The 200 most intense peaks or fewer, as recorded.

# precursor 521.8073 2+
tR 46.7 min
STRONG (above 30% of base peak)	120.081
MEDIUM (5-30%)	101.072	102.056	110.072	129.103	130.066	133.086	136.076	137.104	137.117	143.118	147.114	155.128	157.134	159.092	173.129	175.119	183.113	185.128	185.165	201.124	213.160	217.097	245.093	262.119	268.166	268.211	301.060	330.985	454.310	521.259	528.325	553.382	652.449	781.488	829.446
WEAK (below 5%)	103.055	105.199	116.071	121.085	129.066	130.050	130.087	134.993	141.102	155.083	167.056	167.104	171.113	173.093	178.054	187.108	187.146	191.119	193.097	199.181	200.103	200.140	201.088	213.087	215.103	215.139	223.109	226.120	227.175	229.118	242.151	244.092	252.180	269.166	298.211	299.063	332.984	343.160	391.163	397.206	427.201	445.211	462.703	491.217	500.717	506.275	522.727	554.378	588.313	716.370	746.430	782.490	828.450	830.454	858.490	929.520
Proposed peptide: FNEVVSVLK(+8.01)
Estimated confidence: 0.99
Other candidates: -
Molecular formula: C42[13C]6H79N9[15N]2O14 | Monoisotopic mass: 1041.5950 Da | Precursor error: +4.8 ppm | Bond coverage: 6 of 8 | Source protein: Unconventional myosin-VI (MYO6, Q9UM54) | Precursor neutral mass: 1041.600 Da | Order not shown by the fragments: F1-N2, S6-V7
Fragment assignments:
102.056 imm E
120.081 imm F
121.085 imm F iso1
137.117 y1-18
155.128 y1
245.093 b2-17
262.119 b2
268.211 y2
343.160 int NEV
391.163 b3
454.310 y4
553.382 y5
652.449 y6
781.488 y7
782.490 y7 iso1

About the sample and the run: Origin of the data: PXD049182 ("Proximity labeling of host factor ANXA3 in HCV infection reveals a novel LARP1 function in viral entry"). Recorded for this sample: organism: Homo sapiens; hepatitis C virus; strain: Huh7.5; material: cell lysate streptavidin pull-down; extract: biotinylated proteins, streptavidin enrichment, in-gel trypsin digest. Proteolytic enzyme: trypsin. Tandem mass spectra were obtained on Q Exactive by means of HCD fragmentation.